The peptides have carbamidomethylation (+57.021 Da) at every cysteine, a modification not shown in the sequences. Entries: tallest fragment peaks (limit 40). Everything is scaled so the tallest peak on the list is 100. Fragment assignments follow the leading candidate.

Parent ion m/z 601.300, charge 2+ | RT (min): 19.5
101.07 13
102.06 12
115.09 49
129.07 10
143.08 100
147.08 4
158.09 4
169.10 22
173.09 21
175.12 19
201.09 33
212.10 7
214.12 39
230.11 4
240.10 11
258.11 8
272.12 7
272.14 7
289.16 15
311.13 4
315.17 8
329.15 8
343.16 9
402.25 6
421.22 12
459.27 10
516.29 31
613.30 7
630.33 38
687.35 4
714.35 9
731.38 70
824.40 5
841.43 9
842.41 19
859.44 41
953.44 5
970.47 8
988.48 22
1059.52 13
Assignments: y1 +R 175.12, y2 +N 289.16, y3 +L 402.25, y4 +G 459.27, y5 +G 516.29, y6 +N 630.33, y7 +T 731.38, y8 +Q 859.44, y9 +E 988.48, y10 +A 1059.52, b2 +AA 143.08, b3 +A 214.12, b4 +E 343.16, y1-NH3 158.09, y2-NH3 272.14, y6-NH3 613.30, y7-NH3 714.35, y8-H2O 841.43, y8-NH3 842.41, y8-H2O 2+ 421.22, y9-H2O 970.47, a2 115.09, a4 315.17, int. AE-CO 173.09, int. AE 201.09, int. QT-H2O 212.10, int. QT 230.11, int. EQ-H2O 240.10, int. EQ 258.11, int. AAE 272.12, int. AEQ-H2O 311.13, int. AEQ 329.15, immonium Q 101.07, immonium E 102.06
Likeliest peptide: AAAEQTNGGLNR
Assignment confidence: confident
Molecular formula: C47H80N18O19 | Calculated mass: 1200.5847 Da | Cleavages seen: 10 of 11 | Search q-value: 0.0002 | Protein match: Uncharacterized protein (Synpcc7942_1626, Q31MR3) | Measured neutral mass: 1200.585 Da | Order not fixed by the main ion series: none

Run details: The sample under study is from Synechococcus elongatus PCC 7942 = FACHB-805. Recorded for this sample: strain: PCC 7942; material: isolated thylakoid membranes; genotype: wild type; medium: BG11; treatment: growth light (40 µmol photons m-2 s-1); time: 14 days. Proteolysis: trypsin. MS/MS acquired on Q Exactive.